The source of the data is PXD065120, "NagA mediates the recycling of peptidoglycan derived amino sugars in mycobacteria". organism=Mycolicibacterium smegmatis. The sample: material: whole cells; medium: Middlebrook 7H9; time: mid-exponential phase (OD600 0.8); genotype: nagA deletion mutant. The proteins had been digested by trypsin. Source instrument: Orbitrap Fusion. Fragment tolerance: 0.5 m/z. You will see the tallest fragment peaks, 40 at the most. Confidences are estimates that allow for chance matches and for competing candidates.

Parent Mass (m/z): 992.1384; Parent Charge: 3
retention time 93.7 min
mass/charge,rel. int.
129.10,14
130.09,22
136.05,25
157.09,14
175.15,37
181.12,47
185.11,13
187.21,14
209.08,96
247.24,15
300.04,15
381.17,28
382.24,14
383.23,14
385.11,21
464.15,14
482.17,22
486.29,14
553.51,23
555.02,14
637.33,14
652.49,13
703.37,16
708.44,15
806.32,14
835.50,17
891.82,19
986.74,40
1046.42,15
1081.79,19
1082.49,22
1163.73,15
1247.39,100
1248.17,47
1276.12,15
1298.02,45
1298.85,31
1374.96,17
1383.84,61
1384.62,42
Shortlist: {"HAGDTPAYFQLYYPEDRDLAESFIR": "90%"}
Modifications: none
Elemental formula: C136H192N34O42
Precursor error: +0.0 ppm
Bonds covered: 7 of 24
From protein: L-lactate 2-monooxygenase (MSMEI_3870, I7FNP4)
Neutral mass: 2973.393 Da
Stretches of unproven order: H1-A2, G3-D4, P6-Y8, F9-Y12, Y13-D18, L19-I24
Peak annotations: 136.05 = Y immonium, 157.09 = y(1)-H2O, 175.15 = y(1), 181.12 = a(2), 209.08 = b(2), 381.17 = b(4), 464.15 = b(5)-H2O, 482.17 = b(5), 806.32 = y(13)++, 835.50 = y(7), 1081.79 = y(17)++, 1247.39 = y(20)++, 1298.02 = y(21)++, 1383.84 = y(23)++